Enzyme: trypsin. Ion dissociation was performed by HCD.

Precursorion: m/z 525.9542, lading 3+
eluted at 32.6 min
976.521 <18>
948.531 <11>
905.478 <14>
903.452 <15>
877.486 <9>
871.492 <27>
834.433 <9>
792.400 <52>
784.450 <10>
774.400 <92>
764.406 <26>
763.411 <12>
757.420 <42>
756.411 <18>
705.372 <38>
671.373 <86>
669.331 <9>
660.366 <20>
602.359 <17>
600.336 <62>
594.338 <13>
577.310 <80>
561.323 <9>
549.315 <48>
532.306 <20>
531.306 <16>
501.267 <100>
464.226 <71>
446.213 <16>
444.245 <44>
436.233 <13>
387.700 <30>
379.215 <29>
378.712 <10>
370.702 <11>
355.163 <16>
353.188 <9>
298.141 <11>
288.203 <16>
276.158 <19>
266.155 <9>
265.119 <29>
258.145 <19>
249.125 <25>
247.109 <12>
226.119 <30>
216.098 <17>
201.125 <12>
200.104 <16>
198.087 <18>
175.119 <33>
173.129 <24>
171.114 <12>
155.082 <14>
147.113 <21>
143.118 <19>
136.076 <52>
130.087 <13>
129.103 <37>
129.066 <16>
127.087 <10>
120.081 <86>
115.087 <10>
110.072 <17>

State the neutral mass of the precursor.
1574.841 Da, obtained as 3 × (m/z − 1.00728).

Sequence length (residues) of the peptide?
15 residues.

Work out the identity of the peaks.
127.087 → int GP-CO
129.103 → y1-H2O+
130.087 → y1-NH3+
136.076 → Y immonium
143.118 → int AV-CO
147.113 → y1+
155.082 → int GP
171.114 → int AV
173.129 → int SI-CO
198.087 → int QS-H2O
201.125 → int SI
216.098 → int QS
226.119 → int GPA
258.145 → y2-H2O+
276.158 → y2+
298.141 → int PAE
353.188 → b6++
355.163 → int GPAE
387.700 → b7-H2O++
436.233 → a4+
444.245 → y4+
446.213 → b4-H2O+
464.226 → b4+
501.267 → y5+
549.315 → a5+
577.310 → b5+
600.336 → y6+
671.373 → y7+
705.372 → b6+
764.406 → a7+
784.450 → y8+
792.400 → b7+
871.492 → y9+
877.486 → a8+
905.478 → b8+
948.531 → a9+
976.521 → b9+

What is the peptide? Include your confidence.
{"RGYSIQSLAVGPAEK": "99%"}

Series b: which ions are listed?
b4, b5, b6, b7, b8 and b9.

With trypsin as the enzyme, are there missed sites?
Count: 1. Location: after R1.